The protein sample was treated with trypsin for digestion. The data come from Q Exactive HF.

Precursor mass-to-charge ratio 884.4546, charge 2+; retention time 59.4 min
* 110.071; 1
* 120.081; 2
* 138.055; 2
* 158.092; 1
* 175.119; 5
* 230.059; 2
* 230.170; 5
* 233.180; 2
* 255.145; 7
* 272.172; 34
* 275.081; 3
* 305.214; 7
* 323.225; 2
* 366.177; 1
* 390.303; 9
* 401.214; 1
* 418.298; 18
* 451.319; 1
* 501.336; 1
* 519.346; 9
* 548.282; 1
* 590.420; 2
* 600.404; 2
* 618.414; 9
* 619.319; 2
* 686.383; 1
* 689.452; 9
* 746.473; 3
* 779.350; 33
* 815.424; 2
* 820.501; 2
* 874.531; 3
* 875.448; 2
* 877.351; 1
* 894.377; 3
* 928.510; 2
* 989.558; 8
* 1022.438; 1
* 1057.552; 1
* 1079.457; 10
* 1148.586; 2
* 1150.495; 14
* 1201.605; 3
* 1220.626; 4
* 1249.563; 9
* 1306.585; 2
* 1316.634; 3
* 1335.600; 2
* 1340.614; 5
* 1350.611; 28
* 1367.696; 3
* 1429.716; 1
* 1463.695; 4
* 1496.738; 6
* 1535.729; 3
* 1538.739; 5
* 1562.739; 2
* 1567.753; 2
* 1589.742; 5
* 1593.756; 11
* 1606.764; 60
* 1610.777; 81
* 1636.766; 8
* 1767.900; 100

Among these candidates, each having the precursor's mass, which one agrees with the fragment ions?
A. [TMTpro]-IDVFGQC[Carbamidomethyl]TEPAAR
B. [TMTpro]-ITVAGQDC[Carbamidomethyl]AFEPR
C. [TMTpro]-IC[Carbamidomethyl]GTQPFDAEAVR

B, sequence [TMTpro]-ITVAGQDC[Carbamidomethyl]AFEPR. b and y ion matches: 3 for A, 22 for B and 3 for C.

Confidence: secure
Peak labels: 120.08 imm(F) | 158.09 y1-17 | 175.12 y1 | 255.15 y2-17 | 272.17 y2 | 305.21 tag ion | 390.30 a1 | 401.21 y3 | 418.30 b1 | 501.34 b2-18 | 519.35 b2 | 548.28 y4 | 590.42 a3 | 600.40 b3-18 | 618.41 b3 | 619.32 y5 | 689.45 b4 | 746.47 b5 | 779.35 y6 | 874.53 b6 | 875.45 precursor-18(2+) | 877.35 y7-17 | 894.38 y7 | 989.56 b7 | 1022.44 y8 | 1079.46 y9 | 1150.50 y10 | 1220.63 b9 | 1249.56 y11 | 1350.61 y12 | 1367.70 b10 | 1496.74 b11 | 1767.90 precursor